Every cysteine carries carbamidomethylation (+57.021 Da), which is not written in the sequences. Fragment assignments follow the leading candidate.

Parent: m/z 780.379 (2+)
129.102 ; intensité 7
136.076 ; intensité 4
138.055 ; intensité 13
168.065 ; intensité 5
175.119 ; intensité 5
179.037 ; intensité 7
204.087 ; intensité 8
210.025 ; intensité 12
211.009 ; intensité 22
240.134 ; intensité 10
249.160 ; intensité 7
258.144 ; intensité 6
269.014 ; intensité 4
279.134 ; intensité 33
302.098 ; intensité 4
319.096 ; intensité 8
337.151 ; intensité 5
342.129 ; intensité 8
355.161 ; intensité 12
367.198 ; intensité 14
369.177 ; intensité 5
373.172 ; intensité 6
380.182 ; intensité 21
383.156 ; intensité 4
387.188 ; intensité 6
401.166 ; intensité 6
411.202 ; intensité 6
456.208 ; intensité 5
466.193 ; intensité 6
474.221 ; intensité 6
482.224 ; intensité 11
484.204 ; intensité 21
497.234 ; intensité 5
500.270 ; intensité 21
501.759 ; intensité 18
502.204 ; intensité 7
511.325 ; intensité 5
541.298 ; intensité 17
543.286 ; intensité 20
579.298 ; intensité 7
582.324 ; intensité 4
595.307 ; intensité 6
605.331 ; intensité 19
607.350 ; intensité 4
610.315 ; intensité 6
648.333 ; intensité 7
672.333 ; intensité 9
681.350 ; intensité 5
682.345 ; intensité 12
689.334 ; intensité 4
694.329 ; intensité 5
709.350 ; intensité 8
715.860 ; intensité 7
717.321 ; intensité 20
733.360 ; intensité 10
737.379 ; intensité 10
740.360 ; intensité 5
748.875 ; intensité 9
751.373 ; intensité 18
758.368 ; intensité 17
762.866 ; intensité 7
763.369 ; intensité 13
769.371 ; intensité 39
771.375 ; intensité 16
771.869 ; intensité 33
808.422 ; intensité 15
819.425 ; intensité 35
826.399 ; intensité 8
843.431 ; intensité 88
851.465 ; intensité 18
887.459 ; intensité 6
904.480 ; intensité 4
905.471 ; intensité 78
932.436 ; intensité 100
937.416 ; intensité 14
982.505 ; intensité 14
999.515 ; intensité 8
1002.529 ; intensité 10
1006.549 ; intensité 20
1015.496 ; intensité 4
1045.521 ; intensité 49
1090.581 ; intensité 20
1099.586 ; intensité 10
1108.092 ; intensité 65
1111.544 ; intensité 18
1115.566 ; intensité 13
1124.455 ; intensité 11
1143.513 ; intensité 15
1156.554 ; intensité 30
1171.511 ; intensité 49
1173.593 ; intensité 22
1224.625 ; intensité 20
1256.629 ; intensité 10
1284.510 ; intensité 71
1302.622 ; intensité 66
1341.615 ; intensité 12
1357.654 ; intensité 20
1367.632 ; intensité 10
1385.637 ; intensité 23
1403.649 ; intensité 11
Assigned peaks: y3 +YGK (367.198); y4 +D (482.224); y5 +L (595.307); y6 +S (682.345); y7 +S (769.371); y8 +Y (932.436); y9 +I (1045.521); y11 +EQ (1302.622); y12(2+) +K (715.860); b2 +EK (258.144); b3 +E (387.188); y1-H2O (129.102); y10-NH3 (1156.554); b2-H2O (240.134); b3-H2O (369.177); b4-H2O (497.234); b5-H2O (610.315); prec-H2O(2+) (771.375); prec-NH3(2+) (771.869); imm. Y (136.076)
Interpretation: EKEQIYSSLDYGK (high)
Bond coverage: 10 of 12; Protein match: Spectrin beta chain, erythrocytic (SPTB, P11277); Protein's organism: Homo sapiens; Observed mass: 1558.743 Da

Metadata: organism=Homo sapiens. Conditions of this sample: material: synovial tissue biopsy; clinical group: rheumatoid arthritis, myeloid pathotype; treatment: none (treatment-naive); extract: total proteome. Proteolysis was carried out with trypsin. The instrument in this experiment was Q Exactive.